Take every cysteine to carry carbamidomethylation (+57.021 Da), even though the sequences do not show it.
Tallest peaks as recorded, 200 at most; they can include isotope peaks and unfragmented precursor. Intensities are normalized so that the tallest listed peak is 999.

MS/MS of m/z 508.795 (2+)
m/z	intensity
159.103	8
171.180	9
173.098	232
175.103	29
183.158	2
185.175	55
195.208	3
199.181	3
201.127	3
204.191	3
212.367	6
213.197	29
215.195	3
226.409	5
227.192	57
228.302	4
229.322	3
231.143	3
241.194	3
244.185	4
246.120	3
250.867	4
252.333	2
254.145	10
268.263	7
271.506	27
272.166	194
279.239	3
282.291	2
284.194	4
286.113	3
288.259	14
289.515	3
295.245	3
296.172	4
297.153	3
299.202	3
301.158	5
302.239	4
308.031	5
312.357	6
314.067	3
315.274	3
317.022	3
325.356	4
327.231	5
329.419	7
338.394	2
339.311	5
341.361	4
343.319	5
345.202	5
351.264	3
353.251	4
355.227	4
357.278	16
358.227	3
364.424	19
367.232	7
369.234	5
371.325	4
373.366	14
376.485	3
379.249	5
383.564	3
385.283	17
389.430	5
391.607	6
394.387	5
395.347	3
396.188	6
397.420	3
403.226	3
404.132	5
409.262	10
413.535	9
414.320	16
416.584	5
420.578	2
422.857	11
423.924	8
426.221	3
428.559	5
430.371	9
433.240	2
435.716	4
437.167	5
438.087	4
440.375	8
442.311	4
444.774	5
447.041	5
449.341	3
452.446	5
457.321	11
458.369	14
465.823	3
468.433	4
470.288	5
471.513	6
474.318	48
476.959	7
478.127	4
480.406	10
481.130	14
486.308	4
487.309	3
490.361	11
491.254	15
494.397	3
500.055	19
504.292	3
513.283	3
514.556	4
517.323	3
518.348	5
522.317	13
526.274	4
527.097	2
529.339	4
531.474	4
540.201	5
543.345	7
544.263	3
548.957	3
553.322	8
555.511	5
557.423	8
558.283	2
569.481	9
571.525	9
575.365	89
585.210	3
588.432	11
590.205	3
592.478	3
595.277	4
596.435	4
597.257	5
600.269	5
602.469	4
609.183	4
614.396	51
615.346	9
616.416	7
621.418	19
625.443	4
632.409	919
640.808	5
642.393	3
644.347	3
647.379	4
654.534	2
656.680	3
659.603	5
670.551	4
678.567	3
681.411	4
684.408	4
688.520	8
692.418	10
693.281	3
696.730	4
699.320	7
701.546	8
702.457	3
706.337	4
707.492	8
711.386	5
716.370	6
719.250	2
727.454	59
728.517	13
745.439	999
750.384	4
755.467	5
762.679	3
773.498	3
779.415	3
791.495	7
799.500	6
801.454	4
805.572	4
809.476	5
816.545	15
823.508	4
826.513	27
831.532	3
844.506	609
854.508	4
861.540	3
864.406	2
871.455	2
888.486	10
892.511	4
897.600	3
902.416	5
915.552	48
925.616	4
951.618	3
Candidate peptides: no peptide assigned

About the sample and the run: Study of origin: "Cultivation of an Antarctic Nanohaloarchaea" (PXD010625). Experimental condition: run type: fraction series; organism: Candidatus Nanohaloarchaeum antarcticus with Halorubrum lacusprofundi (enrichment co-culture); material: cells (whole cell protein extract); extract: SDS-PAGE gel slice, in-gel trypsin digest; fraction: gel slice below 52 kDa. Digestion protease: trypsin. Spectra were acquired on Orbitrap Fusion Lumos.